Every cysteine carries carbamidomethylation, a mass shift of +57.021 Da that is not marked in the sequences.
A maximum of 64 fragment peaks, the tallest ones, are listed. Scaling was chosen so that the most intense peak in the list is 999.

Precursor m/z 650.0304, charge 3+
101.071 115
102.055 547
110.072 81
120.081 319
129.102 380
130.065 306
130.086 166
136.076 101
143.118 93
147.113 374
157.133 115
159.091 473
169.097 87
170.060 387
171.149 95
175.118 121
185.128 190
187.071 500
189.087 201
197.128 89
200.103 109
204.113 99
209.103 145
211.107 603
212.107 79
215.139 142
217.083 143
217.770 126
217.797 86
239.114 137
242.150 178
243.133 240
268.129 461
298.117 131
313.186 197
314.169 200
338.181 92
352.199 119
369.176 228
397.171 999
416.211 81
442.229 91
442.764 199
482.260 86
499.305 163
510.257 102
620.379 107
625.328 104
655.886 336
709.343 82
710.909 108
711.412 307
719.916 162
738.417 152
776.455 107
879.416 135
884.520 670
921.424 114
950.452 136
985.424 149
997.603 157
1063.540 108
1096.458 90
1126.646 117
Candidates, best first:
* LN[-17.0265]GEIQALELPQKAEALK (likely)
Peak assignments: [(147.113, "y1"), (884.520, "y8"), (442.764, "y8++"), (997.603, "y9"), (499.305, "y9++"), (1126.646, "y10"), (655.886, "y12++"), (719.916, "y13++"), (776.455, "y14++"), (211.107, "b2"), (268.129, "b3"), (397.171, "b4"), (510.257, "b5"), (129.102, "y1-H2O"), (130.086, "y1-NH3"), (710.909, "y13-H2O++"), (369.176, "a4"), (482.260, "a5"), (313.186, "int(IQA)"), (314.169, "int(ALE)"), (442.229, "int(EIQA)"), (625.328, "int(PQKAEA)"), (101.071, "Q immonium"), (102.055, "E immonium")]

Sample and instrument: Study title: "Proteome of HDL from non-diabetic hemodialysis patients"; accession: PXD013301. The biological source of the sample is Homo sapiens. The study characterises the protein composition of HDL particles isolated from plasma of non-diabetic hemodialysis patients and compares it with HDL from healthy potential kidney donors. Label-free quantification identifies HDL proteins that are more or less abundant in hemodialysis patients. The sample: material: HDL from plasma; clinical group: hemodialysis, non-diabetic. Proteins were proteolysed with trypsin. MS used: Q Exactive.